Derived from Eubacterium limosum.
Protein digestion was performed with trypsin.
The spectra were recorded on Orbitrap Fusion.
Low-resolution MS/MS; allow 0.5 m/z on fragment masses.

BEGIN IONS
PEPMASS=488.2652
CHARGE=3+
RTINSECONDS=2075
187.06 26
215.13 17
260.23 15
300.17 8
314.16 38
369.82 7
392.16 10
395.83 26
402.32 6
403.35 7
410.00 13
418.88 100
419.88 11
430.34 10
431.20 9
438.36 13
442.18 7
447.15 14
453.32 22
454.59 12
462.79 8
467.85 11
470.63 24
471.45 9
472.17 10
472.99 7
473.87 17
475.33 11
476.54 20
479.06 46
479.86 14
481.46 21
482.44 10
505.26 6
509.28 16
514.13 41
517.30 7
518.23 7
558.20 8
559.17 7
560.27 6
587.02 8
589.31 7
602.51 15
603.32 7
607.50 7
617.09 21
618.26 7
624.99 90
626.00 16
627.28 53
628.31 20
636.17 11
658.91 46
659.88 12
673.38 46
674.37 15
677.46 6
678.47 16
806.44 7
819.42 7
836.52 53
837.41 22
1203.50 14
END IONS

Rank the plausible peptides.
DVGEILYDQGLIK, 0.99

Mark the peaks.
418.88 -> y_7^2, 624.99 -> y_11^2, 627.28 -> b_6, 836.52 -> y_7, 658.91 -> b_12^2, 673.38 -> y_6, 514.13 -> b_5, 314.16 -> b_6^2, 187.06 -> a_2 or y_3^2, 395.83 -> b_7^2, 453.32 -> b_8^2, 837.41 -> y_7 isotope, 628.31 -> b_6 isotope, 215.13 -> b_2, 260.23 -> y_2, 602.51 -> b_11^2, 1203.50 -> b_11, 475.33 -> y_8^2, 430.34 -> y_4, 517.30 -> b_9^2, 819.42 -> y_7-NH3